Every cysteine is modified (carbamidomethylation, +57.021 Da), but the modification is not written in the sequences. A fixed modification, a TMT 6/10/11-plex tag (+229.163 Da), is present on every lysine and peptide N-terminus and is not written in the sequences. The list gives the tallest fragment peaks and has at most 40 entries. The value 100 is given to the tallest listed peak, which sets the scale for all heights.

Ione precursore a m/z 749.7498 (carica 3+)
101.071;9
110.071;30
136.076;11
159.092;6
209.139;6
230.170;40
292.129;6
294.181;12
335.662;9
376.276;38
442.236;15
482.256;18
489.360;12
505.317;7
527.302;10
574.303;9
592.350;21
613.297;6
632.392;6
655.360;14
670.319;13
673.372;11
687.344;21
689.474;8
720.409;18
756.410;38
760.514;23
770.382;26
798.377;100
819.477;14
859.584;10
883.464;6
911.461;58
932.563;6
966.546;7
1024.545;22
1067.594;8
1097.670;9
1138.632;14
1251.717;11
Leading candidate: DHMGQLLYQLVQSEK
Estimated confidence: 90%
Formula: C94[13C]8H165N23[15N]2O29S | Calculated monoisotopic mass: 2246.2135 Da | Precursor mass error: +6.3 ppm | Bond coverage: 12 of 14 | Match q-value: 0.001 | Source protein: Eukaryotic translation initiation factor 4 gamma 3 (EIF4G3, O43432) | Position in protein: 1275-1289 | Species: Homo sapiens | Observed mass: 2246.228 Da | Order not fixed by the main ion series: D1-H2, Y8-Q9
Peaks accounted for:
Q immonium: 101.071
H immonium: 110.071
Y immonium: 136.076
whole tag: 230.170
YQ internal: 292.129
b4 2+: 335.662
y1: 376.276
b2: 482.256
y2: 505.317
y3: 592.350
b3: 613.297
b4: 670.319
y4: 720.409
a5: 770.382
b5: 798.377
y5: 819.477
a6: 883.464
b6: 911.461
y6: 932.563
b7: 1024.545

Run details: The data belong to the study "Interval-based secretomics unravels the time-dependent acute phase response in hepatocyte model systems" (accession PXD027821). The biological material was derived from Homo sapiens. Recorded for this sample: material: secretome (cell culture supernatant). Proteolysis: trypsin. Tandem mass spectra were obtained on Q Exactive.